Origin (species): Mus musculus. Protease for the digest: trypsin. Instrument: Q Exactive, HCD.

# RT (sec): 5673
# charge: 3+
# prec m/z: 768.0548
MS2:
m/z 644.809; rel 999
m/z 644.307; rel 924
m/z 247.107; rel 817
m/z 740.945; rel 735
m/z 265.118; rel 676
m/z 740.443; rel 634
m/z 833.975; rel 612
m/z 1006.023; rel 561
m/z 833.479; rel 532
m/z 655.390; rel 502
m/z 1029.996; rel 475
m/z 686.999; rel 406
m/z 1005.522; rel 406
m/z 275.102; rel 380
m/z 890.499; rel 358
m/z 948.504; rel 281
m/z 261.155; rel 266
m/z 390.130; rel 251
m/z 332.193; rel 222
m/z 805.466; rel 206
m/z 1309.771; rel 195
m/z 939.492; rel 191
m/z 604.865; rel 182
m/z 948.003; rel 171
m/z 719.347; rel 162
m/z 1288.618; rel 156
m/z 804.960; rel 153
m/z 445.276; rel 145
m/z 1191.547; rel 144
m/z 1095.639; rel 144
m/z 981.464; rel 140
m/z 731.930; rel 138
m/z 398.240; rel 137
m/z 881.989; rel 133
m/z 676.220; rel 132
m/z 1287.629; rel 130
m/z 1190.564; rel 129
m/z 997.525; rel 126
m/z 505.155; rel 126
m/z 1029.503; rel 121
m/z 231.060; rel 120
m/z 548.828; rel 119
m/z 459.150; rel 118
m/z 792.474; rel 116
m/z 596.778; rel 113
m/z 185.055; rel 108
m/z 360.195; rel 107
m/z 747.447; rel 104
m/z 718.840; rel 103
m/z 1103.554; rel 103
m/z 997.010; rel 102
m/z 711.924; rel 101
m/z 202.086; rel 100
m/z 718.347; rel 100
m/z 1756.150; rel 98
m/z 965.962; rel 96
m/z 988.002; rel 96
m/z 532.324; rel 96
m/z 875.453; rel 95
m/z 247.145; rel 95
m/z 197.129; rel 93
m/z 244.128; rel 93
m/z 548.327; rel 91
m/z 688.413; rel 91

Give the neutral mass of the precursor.
First m/z − 1.00728, then × 3: 2301.143 Da.

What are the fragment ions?
261.155	y2 +NK
332.193	y3 +A
445.276	y4 +L
792.474	y7 +PLH
1095.639	y9 +FR
548.327	y9++
604.865	y10++ +I
1309.771	y11 +T
655.390	y11++
711.924	y12++ +I
740.443	y13++ +G
804.960	y14++ +E
833.479	y15++ +G
890.499	y16++ +N
948.003	y17++ +D
1005.522	y18++ +D
244.128	y2-NH3
731.930	y13-NH3++
881.989	y16-NH3++
939.492	y17-NH3++
997.010	y18-NH3++
275.102	b2-H2O
390.130	b3-H2O
505.155	b4-H2O
676.220	b6-H2O
265.118	a2
231.060	int. DD
532.324	int. PLHLA
548.828	y9++ M+1
740.945	y13++ M+1
805.466	y14++ M+1
833.975	y15++ M+1
948.504	y17++ M+1
1006.023	y18++ M+1

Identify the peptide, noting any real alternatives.
EYDDNGEGITIFRPLHLANK (99%)

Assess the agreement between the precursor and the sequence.
With a calculated m/z of 768.0536, the error comes to +1.6 ppm.

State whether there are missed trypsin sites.
No.